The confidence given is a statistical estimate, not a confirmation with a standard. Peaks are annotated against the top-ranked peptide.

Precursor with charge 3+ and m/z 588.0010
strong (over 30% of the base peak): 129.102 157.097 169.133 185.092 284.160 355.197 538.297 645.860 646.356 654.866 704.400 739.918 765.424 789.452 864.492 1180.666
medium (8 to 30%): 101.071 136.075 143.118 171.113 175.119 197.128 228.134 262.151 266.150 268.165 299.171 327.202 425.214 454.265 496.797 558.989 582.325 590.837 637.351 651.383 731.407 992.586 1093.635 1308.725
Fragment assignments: 101.071 -> imm(Q), 136.075 -> imm(Y), 143.118 -> internal VA-28, 157.097 -> a2, 169.133 -> internal PV-28, 171.113 -> internal VA, 175.119 -> y1, 185.092 -> b2, 197.128 -> internal PV, 228.134 -> internal VQ, 262.151 -> y2, 266.150 -> b3-18, 268.165 -> internal PVA, 284.160 -> b3, 299.171 -> internal AVQ, 327.202 -> a4, 355.197 -> b4, 425.214 -> y3, 454.265 -> b5, 496.797 -> y8(2+), 538.297 -> y4, 558.989 -> y15(3+), 582.325 -> b6, 590.837 -> y10(2+), 645.860 -> y11-18(2+), 646.356 -> y11-17(2+), 651.383 -> y5, 654.866 -> y11(2+), 704.400 -> y12(2+), 731.407 -> y13-17(2+), 739.918 -> y13(2+), 765.424 -> y6, 789.452 -> y14(2+), 864.492 -> y7, 992.586 -> y8, 1093.635 -> y9, 1180.666 -> y10, 1308.725 -> y11
Possible peptides: {"SPVAVQSTKVNLLYSR": "99%"}
Modified residues: none | Elemental formula: C78H132N22O24 | Mass error: +1.5 ppm | Share of listed intensity explained: 95% | Backbone bonds with an ion: 15 of 15 | Protein match: Delta(3,5)-Delta(2,4)-dienoyl-CoA isomerase, mitochondrial (ECH1, Q13011) | Organism: Homo sapiens | Measured neutral mass: 1760.981 Da | Order not fixed by the main ion series: none

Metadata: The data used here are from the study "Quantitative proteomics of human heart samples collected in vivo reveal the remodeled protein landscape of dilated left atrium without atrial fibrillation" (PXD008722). Species: Homo sapiens. Sample conditions: material: right atrium biopsy; clinical group: mitral valve regurgitation; fraction: 5. For digestion, trypsin was used. Fragment spectra were generated by HCD and measured on Q Exactive.